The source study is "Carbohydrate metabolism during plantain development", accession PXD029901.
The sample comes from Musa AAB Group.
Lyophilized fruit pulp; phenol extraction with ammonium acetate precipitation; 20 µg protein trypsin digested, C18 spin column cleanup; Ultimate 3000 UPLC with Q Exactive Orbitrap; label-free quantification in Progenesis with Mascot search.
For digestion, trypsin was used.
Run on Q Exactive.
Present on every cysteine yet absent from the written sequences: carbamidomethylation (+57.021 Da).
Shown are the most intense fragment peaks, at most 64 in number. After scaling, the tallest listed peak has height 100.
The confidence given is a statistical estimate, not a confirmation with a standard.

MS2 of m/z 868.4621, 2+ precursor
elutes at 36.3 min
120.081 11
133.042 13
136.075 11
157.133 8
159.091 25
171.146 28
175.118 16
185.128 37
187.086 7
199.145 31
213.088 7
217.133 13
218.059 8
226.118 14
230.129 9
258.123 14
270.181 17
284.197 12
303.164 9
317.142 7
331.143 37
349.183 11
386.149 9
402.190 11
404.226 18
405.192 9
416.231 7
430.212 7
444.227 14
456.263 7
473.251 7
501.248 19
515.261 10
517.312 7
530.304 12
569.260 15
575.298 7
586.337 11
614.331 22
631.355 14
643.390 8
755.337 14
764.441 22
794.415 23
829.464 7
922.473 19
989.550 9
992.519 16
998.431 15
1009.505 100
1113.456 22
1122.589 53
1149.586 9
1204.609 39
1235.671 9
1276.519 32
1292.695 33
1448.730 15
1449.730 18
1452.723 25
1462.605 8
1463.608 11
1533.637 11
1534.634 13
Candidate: IAVCGLISQYNLTQR
Certainty: very high, 99%
Intensity explained: 49%
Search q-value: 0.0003
Residues the ladder does not order: I1-A2, T13-Q14
Peak annotations: 175.118 (y1), 404.226 (y3), 517.312 (y4), 631.355 (y5), 794.415 (y6), 922.473 (y7), 1009.505 (y8), 1122.589 (y9), 1235.671 (y10), 1292.695 (y11), 1452.723 (y12), 185.128 (b2), 284.197 (b3), 444.227 (b4), 501.248 (b5), 614.331 (b6), 157.133 (a2), 416.231 (a4), 473.251 (a5), 586.337 (a6), 218.059 (int(CG)), 331.143 (int(AVC)), 430.212 (int(VCGL)), 133.042 (immonium C(cam)), 136.075 (immonium Y)